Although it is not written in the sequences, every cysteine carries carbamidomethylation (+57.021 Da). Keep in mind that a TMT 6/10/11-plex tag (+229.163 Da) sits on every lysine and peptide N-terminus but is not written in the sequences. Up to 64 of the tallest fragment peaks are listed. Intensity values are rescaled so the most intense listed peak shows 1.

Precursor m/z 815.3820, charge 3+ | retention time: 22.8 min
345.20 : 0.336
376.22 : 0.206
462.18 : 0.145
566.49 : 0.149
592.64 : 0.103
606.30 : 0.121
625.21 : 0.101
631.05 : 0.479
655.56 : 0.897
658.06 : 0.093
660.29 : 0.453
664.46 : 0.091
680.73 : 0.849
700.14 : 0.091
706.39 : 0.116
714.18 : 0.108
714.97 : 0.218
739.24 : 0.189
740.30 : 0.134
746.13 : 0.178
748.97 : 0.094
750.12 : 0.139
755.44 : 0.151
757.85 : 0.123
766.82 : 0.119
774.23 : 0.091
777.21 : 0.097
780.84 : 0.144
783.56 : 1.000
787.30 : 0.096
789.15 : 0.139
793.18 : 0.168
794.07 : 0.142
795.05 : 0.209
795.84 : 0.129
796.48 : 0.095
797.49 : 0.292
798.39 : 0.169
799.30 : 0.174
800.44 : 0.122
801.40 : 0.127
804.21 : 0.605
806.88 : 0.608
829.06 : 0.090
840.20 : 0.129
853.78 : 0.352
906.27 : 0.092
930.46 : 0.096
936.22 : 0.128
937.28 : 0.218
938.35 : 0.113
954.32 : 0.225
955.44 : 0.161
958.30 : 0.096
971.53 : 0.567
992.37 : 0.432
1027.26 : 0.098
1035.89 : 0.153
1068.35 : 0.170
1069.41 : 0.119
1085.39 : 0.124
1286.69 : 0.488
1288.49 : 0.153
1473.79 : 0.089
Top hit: YYVPSYEEVMNTNYSEAR, probability 0.90
PTMs: only the fixed ones | Calculated monoisotopic mass: 2443.1205 Da | Error: +1.5 ppm | Cleavages seen: 8 of 17 | Source protein: Transmembrane protein 51 (TMEM51, Q9NW97) | Position in protein: 129-146 | Observed mass: 2443.124 Da | Order taken from the database: Y1-E8, E16-R18
Assignments: 462.18 (y4); 592.64 (y10(2+)); 625.21 (y5); 680.73 (b9(2+)); 739.24 (y6); 746.13 (b10(2+)); 840.20 (y7); 853.78 (b12(2+)); 937.28 (y8-NH3); 938.35 (y8-NH3 M+1); 954.32 (y8); 955.44 (y8 M+1); 992.37 (b14(2+)); 1035.89 (b15(2+)); 1085.39 (y9)

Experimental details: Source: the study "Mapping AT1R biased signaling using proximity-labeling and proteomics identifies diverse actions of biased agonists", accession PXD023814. In terms of species, the sample is from Homo sapiens. Experimental condition: material: cells (streptavidin-enriched proximity-labeled proteins); genotype: doxycycline-inducible AT1R-APEX overexpression; extract: biotin-streptavidin enrichment; method: TMT multiplexed labeling, Orbitrap. The proteins underwent trypsin digestion. The fragmentation method was CID. MS2 resolution: low (0.5 m/z tolerance).